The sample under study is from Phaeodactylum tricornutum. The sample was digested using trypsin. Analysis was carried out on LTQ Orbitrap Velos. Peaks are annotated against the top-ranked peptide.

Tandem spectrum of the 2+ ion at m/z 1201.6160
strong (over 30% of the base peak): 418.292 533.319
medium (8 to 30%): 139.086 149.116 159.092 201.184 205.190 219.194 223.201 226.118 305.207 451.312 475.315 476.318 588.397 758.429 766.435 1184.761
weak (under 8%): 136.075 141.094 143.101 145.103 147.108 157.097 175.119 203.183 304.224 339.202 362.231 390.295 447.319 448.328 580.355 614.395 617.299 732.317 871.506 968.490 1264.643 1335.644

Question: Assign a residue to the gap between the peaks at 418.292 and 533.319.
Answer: The spacing comes out at 115.027. That corresponds to aspartate (D), residue mass 115.027.

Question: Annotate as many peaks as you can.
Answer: immonium Y 136.075, immonium W 159.092, int. PQ 226.118, cleaved tag 305.207, int. PQL 339.202, a1 390.295, b1 418.292, y1 451.312, b2 533.319, y2 580.355, int. PQLYDD 732.317, b4 758.429, y3 766.435, b5 871.506, y5 968.490

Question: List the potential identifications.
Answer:
  [iTRAQ8plex]-IDPQLYDDAVSDWEK[iTRAQ8plex] (confident)